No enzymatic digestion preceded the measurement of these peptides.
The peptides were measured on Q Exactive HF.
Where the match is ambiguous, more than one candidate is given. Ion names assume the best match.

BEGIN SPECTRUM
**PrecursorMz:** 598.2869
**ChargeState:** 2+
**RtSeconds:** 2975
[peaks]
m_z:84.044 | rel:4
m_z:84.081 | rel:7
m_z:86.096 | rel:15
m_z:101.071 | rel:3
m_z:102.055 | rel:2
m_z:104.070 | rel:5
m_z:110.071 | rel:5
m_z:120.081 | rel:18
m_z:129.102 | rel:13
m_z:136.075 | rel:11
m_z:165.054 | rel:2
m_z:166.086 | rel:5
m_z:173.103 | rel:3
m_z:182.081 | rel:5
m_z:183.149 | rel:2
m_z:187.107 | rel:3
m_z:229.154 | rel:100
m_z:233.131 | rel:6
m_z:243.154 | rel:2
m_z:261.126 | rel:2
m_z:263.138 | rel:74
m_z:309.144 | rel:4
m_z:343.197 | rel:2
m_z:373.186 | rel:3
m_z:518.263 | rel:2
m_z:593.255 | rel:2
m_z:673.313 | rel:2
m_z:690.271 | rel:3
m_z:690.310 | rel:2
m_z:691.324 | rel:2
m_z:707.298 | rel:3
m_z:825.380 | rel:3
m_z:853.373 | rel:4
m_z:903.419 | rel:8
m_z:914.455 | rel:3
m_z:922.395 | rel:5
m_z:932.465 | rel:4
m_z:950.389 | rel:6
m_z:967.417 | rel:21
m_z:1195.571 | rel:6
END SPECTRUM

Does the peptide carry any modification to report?
Yes, as follows: oxidation on M1.

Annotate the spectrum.
84.04: imm(E-H2O) | 84.08: imm(K-NH3) | 86.10: imm(L/I) | 102.06: imm(E) | 136.08: imm(Y) | 229.15: y2 | 233.13: a2 | 261.13: b2 | 343.20: y3 | 518.26: b4 | 690.31: b6 | 825.38: a7 | 853.37: b7 | 903.42: b8-CH4SO | 950.39: b8-NH3 | 967.42: b8 | 1195.57: p

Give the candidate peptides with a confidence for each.
M[+15.9949]IKEGDYNPL (secure, 99%)